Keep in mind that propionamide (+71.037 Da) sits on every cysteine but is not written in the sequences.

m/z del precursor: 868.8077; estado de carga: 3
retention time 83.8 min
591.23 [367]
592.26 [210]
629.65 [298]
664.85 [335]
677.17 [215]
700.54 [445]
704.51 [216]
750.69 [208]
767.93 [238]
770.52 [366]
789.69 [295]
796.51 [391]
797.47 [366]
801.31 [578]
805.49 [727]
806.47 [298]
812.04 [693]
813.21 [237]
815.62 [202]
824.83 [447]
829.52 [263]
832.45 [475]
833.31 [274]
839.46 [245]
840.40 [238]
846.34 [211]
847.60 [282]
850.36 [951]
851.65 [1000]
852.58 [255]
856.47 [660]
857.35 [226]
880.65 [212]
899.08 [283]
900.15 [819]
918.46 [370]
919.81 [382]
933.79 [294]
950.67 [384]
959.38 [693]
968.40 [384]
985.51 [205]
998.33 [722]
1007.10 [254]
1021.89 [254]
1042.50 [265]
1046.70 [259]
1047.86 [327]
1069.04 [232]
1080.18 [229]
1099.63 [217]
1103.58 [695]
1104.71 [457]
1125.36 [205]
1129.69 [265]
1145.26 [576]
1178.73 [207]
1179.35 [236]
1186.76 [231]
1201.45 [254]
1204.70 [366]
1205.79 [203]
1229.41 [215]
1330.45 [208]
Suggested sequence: ALLGNTVLLGAYAAATGQLTLDDLTK isolated at M+1
Chance of being right: 60%
Close rivals: ALLGNTVLLGAYAAATGQ[+0.9840]LTLDDLTK (15%); ALLGN[+0.9840]TVLLGAYAAATGQLTLDDLTK (5%)
Peak annotations, taking the likeliest candidate:
591.23 [367] <y5>
592.26 [210] <?>
629.65 [298] <b13++>
664.85 [335] <b14++>
677.17 [215] <?>
700.54 [445] <b15++>
704.51 [216] <y6>
750.69 [208] <?>
767.93 [238] <?>
770.52 [366] <b17-H2O++>
789.69 [295] <?>
796.51 [391] <?>
797.47 [366] <?>
801.31 [578] <?>
805.49 [727] <y7>
806.47 [298] <y7 13C>
812.04 [693] <?>
813.21 [237] <?>
815.62 [202] <?>
824.83 [447] <?>
829.52 [263] <?>
832.45 [475] <?>
833.31 [274] <?>
839.46 [245] <?>
840.40 [238] <?>
846.34 [211] <?>
847.60 [282] <?>
850.36 [951] <?>
851.65 [1000] <?>
852.58 [255] <?>
856.47 [660] <?>
857.35 [226] <?>
880.65 [212] <?>
899.08 [283] <?>
900.15 [819] <b19++>
918.46 [370] <y8>
919.81 [382] <?>
933.79 [294] <?>
950.67 [384] <b20++>
959.38 [693] <?>
968.40 [384] <y19++>
985.51 [205] <?>
998.33 [722] <?>
1007.10 [254] <b21++>
1021.89 [254] <?>
1042.50 [265] <?>
1046.70 [259] <y9>
1047.86 [327] <?>
1069.04 [232] <?>
1080.18 [229] <?>
1099.63 [217] <?>
1103.58 [695] <y10>
1104.71 [457] <y10 13C>
1125.36 [205] <y22++>
1129.69 [265] <?>
1145.26 [576] <?>
1178.73 [207] <b24++>
1179.35 [236] <?>
1186.76 [231] <b12>
1201.45 [254] <?>
1204.70 [366] <y11>
1205.79 [203] <y11 13C>
1229.41 [215] <b25++>
1330.45 [208] <?>

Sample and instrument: Conditions of this sample: run type: fraction series; organism: Methanosaeta and Candidatus Velamenicoccus archaeovorus (enrichment culture); material: cells; medium: methanogenic medium with limonene as carbon source; extract: 10 000 S pellet (10kS cells); fraction: gel slice 10. The digestion used trypsin. How were the spectra acquired? On LTQ Orbitrap Velos, using CID. Expect fragment mass errors of up to 0.5 m/z.